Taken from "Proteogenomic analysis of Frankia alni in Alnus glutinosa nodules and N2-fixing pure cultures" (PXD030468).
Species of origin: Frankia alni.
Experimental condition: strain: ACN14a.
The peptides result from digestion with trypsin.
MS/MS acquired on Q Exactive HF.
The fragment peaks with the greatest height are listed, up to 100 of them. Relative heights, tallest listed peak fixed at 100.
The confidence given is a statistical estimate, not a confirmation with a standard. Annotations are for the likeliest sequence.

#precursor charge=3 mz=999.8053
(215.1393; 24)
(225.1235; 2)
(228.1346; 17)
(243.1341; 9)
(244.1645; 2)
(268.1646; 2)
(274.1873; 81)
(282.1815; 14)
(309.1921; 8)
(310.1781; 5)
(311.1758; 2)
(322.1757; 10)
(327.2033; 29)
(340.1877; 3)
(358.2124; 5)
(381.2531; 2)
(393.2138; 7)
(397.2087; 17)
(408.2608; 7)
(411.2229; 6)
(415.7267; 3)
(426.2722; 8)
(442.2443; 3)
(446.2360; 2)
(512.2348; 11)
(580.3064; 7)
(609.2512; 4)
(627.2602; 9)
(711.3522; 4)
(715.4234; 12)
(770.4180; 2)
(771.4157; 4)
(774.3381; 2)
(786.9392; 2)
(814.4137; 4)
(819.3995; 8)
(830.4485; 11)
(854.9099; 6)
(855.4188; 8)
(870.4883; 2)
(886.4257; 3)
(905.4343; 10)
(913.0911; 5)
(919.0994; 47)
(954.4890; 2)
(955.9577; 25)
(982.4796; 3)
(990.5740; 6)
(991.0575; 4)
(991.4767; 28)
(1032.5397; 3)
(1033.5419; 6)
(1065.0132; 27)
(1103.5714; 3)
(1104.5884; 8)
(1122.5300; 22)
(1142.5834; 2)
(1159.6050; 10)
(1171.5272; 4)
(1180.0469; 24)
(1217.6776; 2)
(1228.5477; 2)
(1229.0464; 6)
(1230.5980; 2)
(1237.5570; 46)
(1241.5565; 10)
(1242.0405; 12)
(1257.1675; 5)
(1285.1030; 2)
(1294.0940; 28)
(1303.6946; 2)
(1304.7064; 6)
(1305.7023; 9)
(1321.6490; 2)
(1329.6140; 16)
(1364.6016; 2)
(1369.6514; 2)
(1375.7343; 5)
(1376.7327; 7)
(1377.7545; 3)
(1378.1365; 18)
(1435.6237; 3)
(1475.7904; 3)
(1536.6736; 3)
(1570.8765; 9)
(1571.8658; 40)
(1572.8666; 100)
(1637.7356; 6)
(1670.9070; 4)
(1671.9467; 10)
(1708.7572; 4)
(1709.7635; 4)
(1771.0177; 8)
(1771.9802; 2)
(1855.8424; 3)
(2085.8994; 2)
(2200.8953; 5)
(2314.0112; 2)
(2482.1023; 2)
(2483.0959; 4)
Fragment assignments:
mz,ion
274.1873,y2 +VR
446.2360,y4 +GD
715.4234,y6 +LR
358.2124,y6^2
830.4485,y7 +D
415.7267,y7^2
1159.6050,y10 +TLD
580.3064,y10^2
711.3522,y12^2 +FD
819.3995,y14^2 +SE
854.9099,y15^2 +A
905.4343,y16^2 +T
955.9577,y17^2 +T
991.4767,y18^2 +A
1065.0132,y19^2 +F
1122.5300,y20^2 +D
1180.0469,y21^2 +D
1237.5570,y22^2 +D
1294.0940,y23^2 +L
1329.6140,y24^2 +A
1378.1365,y25^2 +P
919.0994,y25^3
243.1341,b2 +EL
340.1877,b3 +P
411.2229,b4 +A
1142.5834,y10-NH3
982.4796,y18-H2O^2
1171.5272,y21-NH3^2
1228.5477,y22-H2O^2
1229.0464,y22-NH3^2
225.1235,b2-H2O
322.1757,b3-H2O
393.2138,b4-H2O
215.1393,a2
282.1815,internal LPA
397.2087,internal PALD
442.2443,internal DLRG
512.2348,internal PALDD
627.2602,internal PALDDD
855.4188,y15^2 iso1
Assignment: ELPALDDDFATTASEFDTLDDLRGDVR
Estimated confidence: almost certain
Modified residues: none; Molecular formula: C128H197N33O50; Precursor mass error: +1.8 ppm; Protein: Trigger factor (tig, Q0RPH4); Position in protein: 241-267; Species: Frankia alni; Measured neutral mass: 2996.394 Da
Another precursor seems to contribute: QVVVPVASLAYVEIAAGGPR (2+, m/z 998.57): b2 228.1346, b3 327.2033, b4 426.2722, y8 770.4180, y13 1303.6946